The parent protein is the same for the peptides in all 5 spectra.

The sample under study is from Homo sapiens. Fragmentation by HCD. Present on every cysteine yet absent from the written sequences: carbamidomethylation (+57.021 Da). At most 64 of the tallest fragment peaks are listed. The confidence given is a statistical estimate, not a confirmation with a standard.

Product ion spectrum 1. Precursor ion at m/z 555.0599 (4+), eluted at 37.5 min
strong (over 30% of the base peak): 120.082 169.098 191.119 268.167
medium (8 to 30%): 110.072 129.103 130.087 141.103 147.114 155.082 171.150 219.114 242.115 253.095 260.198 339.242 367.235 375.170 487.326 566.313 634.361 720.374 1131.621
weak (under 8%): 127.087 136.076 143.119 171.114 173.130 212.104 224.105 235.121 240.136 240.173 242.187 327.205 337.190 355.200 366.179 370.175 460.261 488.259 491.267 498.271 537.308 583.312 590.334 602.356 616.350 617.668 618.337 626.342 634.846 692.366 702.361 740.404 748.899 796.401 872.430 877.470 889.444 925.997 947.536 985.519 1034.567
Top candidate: PAVVPGSLIDHPSGQKPNYIK 99%
Assignments: {"immonium H": 110.072, "internal PG-CO": 127.087, "y1-H2O": 129.103, "y1-NH3": 130.087, "immonium Y": 136.076, "a2": 141.103, "internal AV-CO": 143.119, "y1": 147.114, "internal PG": 155.082, "b2": 169.098, "internal AV": 171.114, "internal PN": 212.104, "internal PGS-H2O": 224.105, "internal HP": 235.121, "a3": 240.173, "internal PGS": 242.115, "y2-H2O": 242.187, "internal DH": 253.095, "y2": 260.198, "b3": 268.167, "a4": 339.242, "internal PGSL": 355.200, "internal IDH": 366.179, "b4": 367.235, "internal PSGQ": 370.175, "internal PNY": 375.170, "internal PSGQK": 498.271, "y4": 537.308, "y10^2": 566.313, "internal PGSLID": 583.312, "b7-H2O": 590.334, "y17^3": 617.668, "y5": 634.361, "y11^2": 634.846, "y12^2": 692.366, "y13^2": 748.899, "y16^2": 877.470, "y17^2": 925.997, "y8": 947.536, "y9": 1034.567, "y10": 1131.621}

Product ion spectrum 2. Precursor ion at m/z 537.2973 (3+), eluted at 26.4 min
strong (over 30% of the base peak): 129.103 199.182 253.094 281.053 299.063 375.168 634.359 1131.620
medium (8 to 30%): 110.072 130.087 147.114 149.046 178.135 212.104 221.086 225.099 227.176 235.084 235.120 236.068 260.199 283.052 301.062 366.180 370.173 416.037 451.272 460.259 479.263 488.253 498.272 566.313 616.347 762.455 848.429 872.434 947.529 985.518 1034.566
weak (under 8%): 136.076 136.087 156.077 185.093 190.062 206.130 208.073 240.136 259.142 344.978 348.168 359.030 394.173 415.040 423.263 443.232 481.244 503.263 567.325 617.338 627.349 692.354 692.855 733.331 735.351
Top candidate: LIDHPSGQKPNYIK 99%
Assignments: {"immonium H": 110.072, "y1-H2O": 129.103, "y1-NH3": 130.087, "immonium Y": 136.076, "y1": 147.114, "a2": 199.182, "b2": 227.176, "b4^2": 240.136, "y2": 260.199, "internal IDH": 366.180, "internal PSGQ": 370.173, "internal PNY": 375.168, "y3": 423.263, "b4": 479.263, "internal PNYI": 488.253, "internal PSGQK": 498.272, "internal KPNY": 503.263, "y10^2": 566.313, "y5-NH3": 617.338, "y5": 634.359, "y12^2": 692.354, "y12^2 13C": 692.855, "y6": 762.455, "b8": 848.429, "y8": 947.529, "y9": 1034.566, "y10": 1131.620}

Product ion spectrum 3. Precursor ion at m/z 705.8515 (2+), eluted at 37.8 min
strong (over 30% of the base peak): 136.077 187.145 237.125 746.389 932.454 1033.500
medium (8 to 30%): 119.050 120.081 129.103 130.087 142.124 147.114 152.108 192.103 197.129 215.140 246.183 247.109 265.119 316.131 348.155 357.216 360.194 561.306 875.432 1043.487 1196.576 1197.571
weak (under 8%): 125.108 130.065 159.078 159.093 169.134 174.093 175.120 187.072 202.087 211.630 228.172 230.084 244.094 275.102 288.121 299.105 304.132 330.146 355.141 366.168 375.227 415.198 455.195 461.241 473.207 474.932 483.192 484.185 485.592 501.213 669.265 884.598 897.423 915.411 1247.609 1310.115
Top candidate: LTYTGEGQWEVK 99%
Assignments: {"y1-H2O": 129.103, "y1-NH3": 130.087, "immonium Y": 136.077, "y1": 147.114, "internal TG": 159.078, "immonium W": 159.093, "internal GE": 187.072, "a2": 187.145, "b2-H2O": 197.129, "b2": 215.140, "y2-H2O": 228.172, "internal TY-CO": 237.125, "internal GEG": 244.094, "y2": 246.183, "internal TY-H2O": 247.109, "internal TY": 265.119, "internal TGE": 288.121, "internal WE": 316.131, "internal TYT-H2O": 348.155, "y3-H2O": 357.216, "b3-H2O": 360.194, "internal TYT": 366.168, "y3": 375.227, "internal WEV": 415.198, "b4-H2O": 461.241, "internal EGQW": 501.213, "y4": 561.306, "y6": 746.389, "y7": 875.432, "y8": 932.454, "y9": 1033.500, "y10": 1196.576, "y10 13C": 1197.571}

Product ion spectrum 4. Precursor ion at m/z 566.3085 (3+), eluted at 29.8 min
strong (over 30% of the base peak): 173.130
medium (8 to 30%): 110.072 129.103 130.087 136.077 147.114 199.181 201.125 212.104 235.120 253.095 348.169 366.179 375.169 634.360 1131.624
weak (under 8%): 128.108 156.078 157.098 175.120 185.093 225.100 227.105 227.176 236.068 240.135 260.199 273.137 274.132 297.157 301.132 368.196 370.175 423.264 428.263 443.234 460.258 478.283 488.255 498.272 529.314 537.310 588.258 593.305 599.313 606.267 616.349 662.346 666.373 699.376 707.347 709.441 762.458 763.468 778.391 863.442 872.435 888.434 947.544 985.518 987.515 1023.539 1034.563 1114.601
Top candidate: SLIDHPSGQKPNYIK 99%
Assignments: {"immonium H": 110.072, "y1-H2O": 129.103, "y1-NH3": 130.087, "immonium Y": 136.077, "y1": 147.114, "internal PS-CO": 157.098, "a2": 173.130, "internal PS": 185.093, "internal LI-CO": 199.181, "b2": 201.125, "internal PN": 212.104, "internal DH-CO": 225.100, "internal LI": 227.176, "internal HP": 235.120, "internal DH": 253.095, "y2": 260.199, "internal IDH": 366.179, "internal PSGQ": 370.175, "internal PNY": 375.169, "y3": 423.264, "internal PNYI": 488.255, "internal PSGQK": 498.272, "y4": 537.310, "y5": 634.360, "y6": 762.458, "y8": 947.544, "y9": 1034.563, "y10-NH3": 1114.601, "y10": 1131.624}

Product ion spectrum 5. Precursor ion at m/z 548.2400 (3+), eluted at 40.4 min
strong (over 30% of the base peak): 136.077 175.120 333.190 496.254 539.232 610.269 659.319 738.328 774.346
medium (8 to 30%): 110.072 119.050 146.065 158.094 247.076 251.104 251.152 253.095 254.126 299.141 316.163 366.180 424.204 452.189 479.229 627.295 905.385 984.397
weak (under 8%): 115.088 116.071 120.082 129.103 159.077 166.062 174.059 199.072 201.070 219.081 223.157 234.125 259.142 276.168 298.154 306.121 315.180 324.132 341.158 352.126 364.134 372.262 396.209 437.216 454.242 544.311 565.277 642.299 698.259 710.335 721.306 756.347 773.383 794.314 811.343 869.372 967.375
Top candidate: (+42.01)-MIHDAQMDYYGTR 99%
Assignments: {"immonium H": 110.072, "immonium Y": 136.077, "a1": 146.065, "y1-NH3": 158.094, "internal GT": 159.077, "b1": 174.059, "y1": 175.120, "internal MD-CO": 219.081, "internal IH-CO": 223.157, "internal MD": 247.076, "internal IH": 251.152, "internal HD": 253.095, "y2-NH3": 259.142, "y2": 276.168, "y3-H2O": 315.180, "y3-NH3": 316.163, "internal HDA": 324.132, "y3": 333.190, "internal IHD": 366.180, "a3": 396.209, "b3": 424.204, "internal IHDA": 437.216, "internal HDAQ": 452.189, "y4-NH3": 479.229, "y4": 496.254, "b4": 539.232, "b5": 610.269, "y5": 659.319, "a6": 710.335, "b6-NH3": 721.306, "b6": 738.328, "y6": 774.346, "b7": 869.372, "y7": 905.385, "b8-NH3": 967.375, "b8": 984.397}

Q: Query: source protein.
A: Protein SEC13 homolog (SEC13, P55735).

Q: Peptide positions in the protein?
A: MIHDAQMDYYGTR (15-27), LTYTGEGQWEVK (132-143), PAVVPGSLIDHPSGQKPNYIK (160-180), SLIDHPSGQKPNYIK (166-180), LIDHPSGQKPNYIK (167-180).

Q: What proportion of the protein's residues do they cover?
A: They cover 46 of 322 residues (14%).